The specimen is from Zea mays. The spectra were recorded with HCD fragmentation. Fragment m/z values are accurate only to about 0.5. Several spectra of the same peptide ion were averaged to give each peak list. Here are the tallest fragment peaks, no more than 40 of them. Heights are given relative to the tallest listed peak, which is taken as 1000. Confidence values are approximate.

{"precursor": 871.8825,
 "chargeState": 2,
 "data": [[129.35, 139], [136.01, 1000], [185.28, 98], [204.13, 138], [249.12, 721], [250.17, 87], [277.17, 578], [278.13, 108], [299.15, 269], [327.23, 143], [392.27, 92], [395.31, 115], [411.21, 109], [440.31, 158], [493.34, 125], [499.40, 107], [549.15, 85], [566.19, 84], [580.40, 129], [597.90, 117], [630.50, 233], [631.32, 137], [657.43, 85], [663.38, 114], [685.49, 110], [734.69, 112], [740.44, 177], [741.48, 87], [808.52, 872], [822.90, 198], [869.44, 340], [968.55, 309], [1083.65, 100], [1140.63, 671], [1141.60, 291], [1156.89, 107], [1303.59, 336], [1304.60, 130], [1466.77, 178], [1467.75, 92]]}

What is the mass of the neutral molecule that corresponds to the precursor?
1741.750 Da, the result of (m/z minus 1.00728) times 2.

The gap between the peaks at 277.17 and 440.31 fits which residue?
Gap: 163.14 | Match: tyrosine (Y) | Residue mass: 163.06

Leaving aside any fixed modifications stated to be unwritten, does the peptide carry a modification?
Yes, record carbamidomethylation on C9.

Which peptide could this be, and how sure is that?
  YLYYGDVEC[Carbamidomethyl]STSTGK | 99%

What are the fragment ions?
- a2, 249.12
- y11, 1140.63
- b2, 277.17
- y8, 869.44
- y12, 1303.59
- y9, 968.55
- y11 13C, 1141.60
- y13, 1466.77
- y7, 740.44
- b3, 440.31
- y2, 204.13
- y12 13C, 1304.60
- y6, 580.40
- y5, 493.34
- y10, 1083.65
- y4, 392.27
- y13 13C, 1467.75
- y7 13C, 741.48

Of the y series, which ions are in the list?
y2, y4, y5, y6, y7, y8, y9, y10, y11, y12 and y13.

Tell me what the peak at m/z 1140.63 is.
m/z 1140.63 is labelled y11, which refers to the last 11 residues (GDVECSTSTGK), charge 1+.

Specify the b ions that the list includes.
b2 and b3.